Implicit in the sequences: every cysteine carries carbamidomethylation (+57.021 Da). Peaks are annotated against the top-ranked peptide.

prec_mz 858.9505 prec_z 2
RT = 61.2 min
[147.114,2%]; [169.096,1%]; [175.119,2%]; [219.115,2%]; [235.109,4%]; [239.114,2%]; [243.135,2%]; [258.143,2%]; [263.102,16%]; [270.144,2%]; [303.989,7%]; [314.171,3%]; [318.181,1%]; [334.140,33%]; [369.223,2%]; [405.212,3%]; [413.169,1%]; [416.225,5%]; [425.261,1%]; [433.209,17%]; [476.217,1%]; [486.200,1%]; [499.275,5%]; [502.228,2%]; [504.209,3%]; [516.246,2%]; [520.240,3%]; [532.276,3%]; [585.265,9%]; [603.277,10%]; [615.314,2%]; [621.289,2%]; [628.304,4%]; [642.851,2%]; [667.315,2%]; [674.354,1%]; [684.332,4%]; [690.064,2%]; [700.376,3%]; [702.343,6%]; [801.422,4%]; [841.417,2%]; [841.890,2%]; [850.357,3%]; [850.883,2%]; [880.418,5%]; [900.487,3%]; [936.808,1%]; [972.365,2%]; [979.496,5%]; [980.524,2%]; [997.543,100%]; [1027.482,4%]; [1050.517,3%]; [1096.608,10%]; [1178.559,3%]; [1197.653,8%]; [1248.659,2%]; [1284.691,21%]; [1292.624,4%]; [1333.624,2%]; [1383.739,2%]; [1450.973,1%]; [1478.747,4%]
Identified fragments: 175.119 [y1 +R]; 425.261 [y3 +HL]; 700.376 [y6 +STS]; 801.422 [y7 +T]; 900.487 [y8 +V]; 997.543 [y9 +P]; 499.275 [y9++]; 1096.608 [y10 +V]; 1197.653 [y11 +T]; 1284.691 [y12 +S]; 642.851 [y12++]; 263.102 [b2 +DF]; 334.140 [b3 +A]; 433.209 [b4 +V]; 520.240 [b5 +S]; 621.289 [b6 +T]; 1292.624 [b13]; 980.524 [y9-NH3]; 502.228 [b5-H2O]; 603.277 [b6-H2O]; 702.343 [b7-H2O]; 235.109 [a2]; 405.212 [a4]; 219.115 [int FA]; 258.143 [int AVS]; 318.181 [int FAV]
Proposed peptide: DFAVSTVPVTSTSHLR
Confidence in the match: 99%
Competing matches: nothing close
Molecular formula: C75H121N21O25 | Precursor mass error: +1.3 ppm | Intensity explained: 71% | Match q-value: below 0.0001 | Protein: Putative hydrolase DDAH2 (DDAH2, Q3SX44) | Location: 158-173 | Residues the ladder does not order: D1-F2, S11-S13, H14-L15

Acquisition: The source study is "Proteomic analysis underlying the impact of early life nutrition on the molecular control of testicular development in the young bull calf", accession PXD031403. Source organism: Bos taurus. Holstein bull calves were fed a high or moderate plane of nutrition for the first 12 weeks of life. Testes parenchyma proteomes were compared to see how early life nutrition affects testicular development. Experimental condition: material: testes parenchyma. Proteolytic enzyme: trypsin. Precursors were fragmented using HCD; instrument: Q Exactive.